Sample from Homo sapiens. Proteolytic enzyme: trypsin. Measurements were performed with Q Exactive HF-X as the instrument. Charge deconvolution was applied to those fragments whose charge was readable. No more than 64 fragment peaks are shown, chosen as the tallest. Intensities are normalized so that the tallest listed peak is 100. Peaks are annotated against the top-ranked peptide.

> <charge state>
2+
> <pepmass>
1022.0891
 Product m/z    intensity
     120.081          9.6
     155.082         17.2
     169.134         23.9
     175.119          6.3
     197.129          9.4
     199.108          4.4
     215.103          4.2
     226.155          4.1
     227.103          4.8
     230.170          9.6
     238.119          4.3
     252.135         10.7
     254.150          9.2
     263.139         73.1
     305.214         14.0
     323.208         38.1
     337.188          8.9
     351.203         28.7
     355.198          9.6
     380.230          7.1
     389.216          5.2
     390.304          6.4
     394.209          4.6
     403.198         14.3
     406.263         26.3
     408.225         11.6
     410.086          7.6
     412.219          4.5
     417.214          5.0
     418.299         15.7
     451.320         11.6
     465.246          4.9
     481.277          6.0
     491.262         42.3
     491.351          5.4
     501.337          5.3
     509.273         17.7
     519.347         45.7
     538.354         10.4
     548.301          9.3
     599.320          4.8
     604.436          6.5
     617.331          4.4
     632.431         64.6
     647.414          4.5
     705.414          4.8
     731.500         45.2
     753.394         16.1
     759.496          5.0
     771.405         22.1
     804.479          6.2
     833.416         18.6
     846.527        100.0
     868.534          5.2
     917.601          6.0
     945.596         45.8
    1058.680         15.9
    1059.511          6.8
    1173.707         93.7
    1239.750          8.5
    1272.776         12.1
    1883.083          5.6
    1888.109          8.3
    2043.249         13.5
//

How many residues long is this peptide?
Its length is 17 residues.

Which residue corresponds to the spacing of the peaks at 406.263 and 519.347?
Delta = 113.084; match: leucine or isoleucine (L/I) (residue mass 113.084).

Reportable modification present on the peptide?
Yes, specifically a TMTpro tag on the N-terminus.

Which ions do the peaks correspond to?
120.081 = immonium F; 155.082 = internal-PG; 169.134 = internal-VP-CO; 197.129 = internal-VP; 199.108 = internal-TP; 215.103 = internal-VD; 252.135 = internal-PGP; 254.150 = internal-VPG; 263.139 = y2; 305.214 = cleaved tag; 351.203 = internal-VPGP; 355.198 = internal-PVGT; 403.198 = y4-H2O; 406.263 = b1; 408.225 = internal-PGPVG; 491.351 = a2; 501.337 = b2-H2O; 509.273 = internal-PGPVGT; 519.347 = b2; 599.320 = y6-H2O; 604.436 = a3; 617.331 = y6; 632.431 = b3; 731.500 = b4; 753.394 = y8-H2O; 771.405 = y8; 846.527 = b5; 917.601 = a6; 945.596 = b6; 1058.680 = b7; 1173.707 = b8; 1272.776 = b9

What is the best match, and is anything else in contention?
(+304.21)-TIIVDVLDVPGPVGTPF, 0.99